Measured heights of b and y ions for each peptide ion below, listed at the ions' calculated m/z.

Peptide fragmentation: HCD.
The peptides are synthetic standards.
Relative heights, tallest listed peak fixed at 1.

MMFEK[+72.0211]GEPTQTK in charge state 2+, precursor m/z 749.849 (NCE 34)
* (147.113,0.70) y1+
* (248.160,0.11) y2+
* (263.088,0.54) b2+
* (376.219,0.08) y3+
* (410.157,0.15) b3+
* (477.267,0.48) y4+
* (480.753,0.06) y8++
* (574.320,1.00) y5+
* (618.809,0.08) y10++
* (703.362,0.09) y6+
* (760.384,0.71) y7+
* (960.500,0.51) y8+
* (1089.542,0.31) y9+
* (1236.611,0.31) y10+

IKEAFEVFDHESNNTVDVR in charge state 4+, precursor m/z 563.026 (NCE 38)
* (175.119,0.17) y1+
* (195.111,0.01) y3++
* (242.186,0.07) b2+
* (244.645,0.02) y4++
* (274.187,1.00) y2+
* (359.692,0.01) b6++
* (371.229,0.04) b3+
* (389.214,0.41) y3+
* (442.266,0.01) b4+
* (488.283,0.25) y4+
* (589.330,0.12) y5+
* (673.325,0.02) b11++
* (716.826,0.02) y12++
* (718.377,0.05) b6+
* (766.360,0.01) y13++
* (773.862,0.03) b13++
* (817.445,0.03) b7+
* (830.882,0.02) y14++
* (904.448,0.02) y8+
* (1033.491,0.01) y9+
* (1079.541,0.01) b9+

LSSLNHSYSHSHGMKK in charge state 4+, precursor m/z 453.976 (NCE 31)
* (147.113,0.54) y1+
* (201.123,0.38) b2+
* (275.208,0.13) y2+
* (288.155,0.04) b3+
* (300.668,0.03) y5++
* (344.184,0.19) y6++
* (406.248,0.03) y3+
* (412.713,0.10) y7++
* (433.540,0.03) y11+++
* (456.229,0.04) y8++
* (463.270,0.22) y4+
* (471.554,0.19) y12+++
* (495.238,0.10) b9++
* (509.249,0.19) y13+++
* (537.761,0.11) y9++
* (538.260,0.54) y14+++
* (556.263,0.11) b15+++
* (567.271,1.00) y15+++
* (581.277,0.42) y10++
* (600.329,0.27) y5+
* (649.807,0.41) y11++
* (687.361,0.35) y6+
* (706.828,0.39) y12++
* (763.370,0.17) y13++
* (769.844,0.04) b14++
* (824.420,0.08) y7+
* (911.452,0.10) y8+
* (1074.515,0.08) y9+
* (1161.547,0.10) y10+

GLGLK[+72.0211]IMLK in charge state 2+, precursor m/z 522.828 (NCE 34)
* (147.113,0.22) y1+
* (228.134,0.34) b3+
* (352.722,0.83) y5++
* (437.775,0.50) y7++
* (494.317,0.07) y8++
* (704.438,0.58) y5+
* (874.543,1.00) y7+